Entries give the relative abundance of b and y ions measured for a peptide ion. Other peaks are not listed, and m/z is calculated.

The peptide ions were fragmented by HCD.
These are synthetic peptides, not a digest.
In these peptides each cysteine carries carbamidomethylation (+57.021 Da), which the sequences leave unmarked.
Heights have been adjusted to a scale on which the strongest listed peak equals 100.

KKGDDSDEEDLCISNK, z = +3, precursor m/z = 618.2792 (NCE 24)
129.102/15 b2++,147.113/7 y1,257.197/3 b2,261.156/14 y2,272.640/1 b5++
311.155/13 y5++,316.156/1 b6++,348.188/53 y3,367.697/14 y6++,373.669/24 b7++
425.210/6 y7++,429.246/4 b4,438.191/31 b8++,461.272/36 y4,489.732/6 y8++
502.712/50 b9++,544.273/7 b5,554.253/3 y9++,560.225/79 b10++,611.766/1 y10++
616.768/56 b11++,621.302/100 y5,631.305/5 b6,696.783/37 b12++,734.387/33 y6
746.332/19 b7,753.325/27 b13++,796.841/12 b14++,798.820/1 y14++,849.413/55 y7
853.862/7 b15++,862.868/2 y15++,875.374/16 b8,978.456/24 y8,1004.417/8 b9
1107.499/5 y9,1119.444/15 b10,1222.526/1 y10,1232.528/6 b11,1392.558/1 b12

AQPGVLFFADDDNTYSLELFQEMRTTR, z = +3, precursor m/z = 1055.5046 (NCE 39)
175.119/100 y1,200.103/71 b2,276.167/22 y2,297.156/8 b3,354.177/12 b4
377.214/40 y3,397.203/8 y6++,453.246/8 b5,591.308/25 y9++,664.356/32 y5
755.888/12 y12++,793.398/10 y6,887.943/18 y14++,944.965/72 y15++,1002.478/59 y16++
1059.992/35 y17++,1068.526/9 y8,1117.505/10 y18++,1153.024/22 y19++,1181.609/17 y9
1226.558/22 y20++,1300.092/23 y21++,1356.634/13 y22++,1510.768/8 y12

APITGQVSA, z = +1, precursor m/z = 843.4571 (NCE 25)
169.097/3 b2,177.087/1 y2,276.155/2 y3,282.181/5 b3,383.229/14 b4
404.214/4 y4,440.250/7 b5,461.235/3 y5,562.283/24 y6,568.309/52 b6
667.377/100 b7,675.367/2 y7,754.409/23 b8,772.420/8 y8

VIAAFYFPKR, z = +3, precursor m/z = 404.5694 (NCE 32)
175.119/35 y1,200.637/3 y3++,213.160/20 b2,274.171/12 y4++,284.197/2 b3
303.214/4 y2,355.234/1 b4,355.703/16 y5++,400.267/91 y3,429.237/32 y6++
464.756/16 y7++,500.274/9 y8++,547.335/100 y4,556.816/1 y9++,710.398/100 y5
857.467/42 y6,928.504/17 y7,999.541/7 y8

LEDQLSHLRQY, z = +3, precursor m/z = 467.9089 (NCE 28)
182.081/14 y1,243.134/17 b2,310.140/3 y2,358.161/1 b3,358.696/4 y5++
402.212/5 y6++,458.754/8 y7++,466.241/9 y3,486.219/1 b4,522.783/11 y8++
579.325/11 y4,580.296/92 y9++,610.823/1 b10++,644.818/100 y10++,716.384/13 y5
803.416/23 y6,916.500/9 y7

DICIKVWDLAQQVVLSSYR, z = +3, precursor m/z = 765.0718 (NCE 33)
175.119/11 y1,229.118/14 b2,338.182/3 y2,389.149/22 b3,425.214/12 y3
502.233/8 b4,512.246/39 y4,572.297/4 b9++,607.816/8 b10++,625.330/52 y5
724.399/100 y6,729.396/13 b6,735.874/9 b12++,785.408/3 b13++,823.467/54 y7
915.476/13 b7,951.526/36 y8,1030.503/23 b8,1079.584/14 y9,1143.587/8 b9
1214.624/15 b10,1342.682/4 b11

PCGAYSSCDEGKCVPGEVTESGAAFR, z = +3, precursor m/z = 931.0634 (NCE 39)
175.119/22 y1,258.091/24 b2,315.112/27 b3,322.187/3 y2,386.149/24 b4
393.224/4 y3,464.262/3 y4,521.283/6 y5,549.213/7 b5,608.315/22 y6
737.358/9 y7,838.405/20 y8,937.474/18 y9,998.334/7 b9,1066.516/5 y10
1123.538/17 y11,1127.377/3 b10,1220.591/100 y12,1319.659/10 y13,1479.690/11 y14

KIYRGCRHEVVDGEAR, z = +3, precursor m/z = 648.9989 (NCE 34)
175.119/27 y1,246.156/96 y2,432.220/48 y4,467.756/13 b7++,506.246/13 y9++
536.285/6 b8++,547.247/9 y5,600.806/15 b9++,646.315/16 y6,692.823/8 y12++
745.384/19 y7,757.388/69 b12++,785.899/7 b13++,850.420/100 b14++,874.427/8 y8
885.939/11 b15++,1011.485/13 y9

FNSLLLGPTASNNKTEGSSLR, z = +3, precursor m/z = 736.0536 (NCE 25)
175.119/3 y1,262.119/2 b2,349.151/2 b3,375.193/6 y7++,462.235/7 b4
519.289/2 y5,553.283/1 y10++,575.319/11 b5,596.799/2 y11++,632.318/3 y12++
682.842/2 y13++,688.403/5 b6,729.391/2 b14++,731.368/33 y14++,745.424/2 b7
749.379/3 y7,759.879/100 y15++,816.421/79 y16++,872.963/15 y17++,916.463/15 b18++
1016.521/2 b20++

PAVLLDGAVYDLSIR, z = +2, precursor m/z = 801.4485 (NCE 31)
169.097/72 b2,175.119/7 y1,268.166/100 b3,288.203/2 y2,375.235/6 y3
381.250/49 b4,488.319/28 y4,494.334/11 b5,603.346/8 y5,609.361/13 b6
611.327/1 y11++,666.382/2 b7,667.869/1 y12++,737.419/5 b8,766.409/24 y6
836.488/3 b9,865.478/24 y7,936.515/13 y8,993.536/69 y9,999.551/1 b10
1108.563/93 y10,1114.578/1 b11,1221.647/67 y11,1334.731/42 y12,1433.800/12 y13
1504.837/4 y14